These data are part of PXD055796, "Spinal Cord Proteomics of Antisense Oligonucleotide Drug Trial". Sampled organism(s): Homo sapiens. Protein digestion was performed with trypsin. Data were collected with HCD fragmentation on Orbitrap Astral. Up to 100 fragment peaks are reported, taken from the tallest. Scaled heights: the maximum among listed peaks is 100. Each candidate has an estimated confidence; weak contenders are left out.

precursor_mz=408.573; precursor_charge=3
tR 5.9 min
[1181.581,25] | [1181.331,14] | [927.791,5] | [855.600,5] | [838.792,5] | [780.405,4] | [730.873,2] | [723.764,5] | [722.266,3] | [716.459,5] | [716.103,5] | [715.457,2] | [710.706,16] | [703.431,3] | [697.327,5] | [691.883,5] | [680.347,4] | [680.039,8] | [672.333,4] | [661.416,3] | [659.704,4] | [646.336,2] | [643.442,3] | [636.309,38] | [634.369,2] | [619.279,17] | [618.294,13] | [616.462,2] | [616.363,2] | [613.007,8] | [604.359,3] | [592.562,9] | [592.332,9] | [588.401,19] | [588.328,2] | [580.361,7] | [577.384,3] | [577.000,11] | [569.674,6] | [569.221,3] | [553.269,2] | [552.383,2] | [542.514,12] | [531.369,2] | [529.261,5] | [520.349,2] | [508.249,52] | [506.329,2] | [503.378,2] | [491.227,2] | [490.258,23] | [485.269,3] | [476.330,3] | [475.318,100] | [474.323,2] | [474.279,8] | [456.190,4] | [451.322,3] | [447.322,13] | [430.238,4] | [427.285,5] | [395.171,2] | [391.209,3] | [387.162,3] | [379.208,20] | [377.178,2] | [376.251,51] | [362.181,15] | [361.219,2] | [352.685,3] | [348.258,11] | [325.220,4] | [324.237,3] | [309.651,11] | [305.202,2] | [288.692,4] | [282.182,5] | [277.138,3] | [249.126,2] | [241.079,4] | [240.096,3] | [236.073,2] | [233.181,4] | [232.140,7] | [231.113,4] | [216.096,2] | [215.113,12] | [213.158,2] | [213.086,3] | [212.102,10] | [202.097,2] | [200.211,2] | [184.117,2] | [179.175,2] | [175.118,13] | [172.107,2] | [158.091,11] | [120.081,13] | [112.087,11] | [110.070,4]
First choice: (+304.21)-AVLQEFGR (almost certain, 99%)
PTMs: a TMTpro tag on the N-terminus; Molecular formula: C49[13C]7H91N13[15N]2O15; Calculated monoisotopic mass: 1222.6995 Da; Source protein: Dehydrogenase/reductase SDR family member 7 (DHRS7, Q9Y394); Neutral mass: 1222.697 Da; Residues the ladder does not order: none
Ion assignments: 475.318: b2; 508.249: y4; 376.251: b1; 636.309: y5; 379.208: y3; 588.401: b3; 619.279: y5-17; 362.181: y3-17; 175.118: y1; 120.081: F immonium; 447.322: a2; 618.294: y5-18; 215.113: y2-17; 309.651: y5-18^2; 348.258: a1; 112.087: R-17 immonium; 158.091: y1-17; 232.140: y2; 716.459: b4; 491.227: y4-17; 213.158: internal VL